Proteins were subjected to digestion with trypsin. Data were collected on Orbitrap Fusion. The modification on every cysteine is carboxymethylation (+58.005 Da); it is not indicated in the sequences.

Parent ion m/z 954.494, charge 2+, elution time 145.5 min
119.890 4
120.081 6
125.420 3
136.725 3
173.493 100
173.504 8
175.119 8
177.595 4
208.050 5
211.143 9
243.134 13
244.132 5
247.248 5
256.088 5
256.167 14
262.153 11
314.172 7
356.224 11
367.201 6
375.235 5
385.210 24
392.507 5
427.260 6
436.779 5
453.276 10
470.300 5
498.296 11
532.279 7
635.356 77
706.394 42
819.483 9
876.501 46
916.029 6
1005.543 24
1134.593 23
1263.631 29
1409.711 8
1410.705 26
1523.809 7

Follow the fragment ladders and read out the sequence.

Precursor at m/z 954.494 and 2+, hence neutral mass 1906.973 Da.

y fragments, read from the C-terminus, starting with one water and one proton (19.018):
y1 175.119: +156.101 = R
y2 262.153: +87.034 = S
y3 375.235: +113.082 = L/I
y5 635.356: +260.121 = a gap that fits L/I + M(+15.99), or P + Y (order open)
y6 706.394: +71.038 = A
y7 819.483: +113.089 = L/I
y8 876.501: +57.018 = G
y9 1005.543: +129.042 = E
y10 1134.593: +129.050 = possibly E
y11 1263.631: +129.038 = E
y12 1410.705: +147.074 = F
Going from the last y ion to the whole peptide (MH+): 497.28 = an open gap

b series (read from the N-terminus; start 1.007, a proton):
b(n) 256.167: +255.160 = a gap that fits R + V (order open)
b(n) 385.210: +129.043 = E
b(n) 498.296: +113.086 = L/I

What the steps support is [255.160]ELFE[129.050]EGLA[260.121]LSR; they leave the rest open. L = Leu or Ile.

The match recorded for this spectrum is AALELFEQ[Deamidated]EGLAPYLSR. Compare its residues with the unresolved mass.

255.160 Da is AAL, whose residues add up to 255.158.
129.050 Da is Q[Deamidated], whose residues add up to 129.043.
260.121 Da is PY, whose residues add up to 260.116.
Its calculated mass is 1906.968 Da, and the precursor gives 1906.973.

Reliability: 99%
Peak assignments:
m/z 120.081: imm(F)
m/z 175.119: y1
m/z 243.134: LE internal
m/z 256.167: b3
m/z 262.153: y2
m/z 314.172: ALE internal
m/z 367.201: b4-H2O
m/z 375.235: y3
m/z 385.210: b4
m/z 427.260: ALEL internal
m/z 470.300: a5
m/z 498.296: b5
m/z 635.356: y5
m/z 706.394: y6
m/z 819.483: y7
m/z 876.501: y8
m/z 1005.543: y9
m/z 1134.593: y10
m/z 1263.631: y11
m/z 1410.705: y12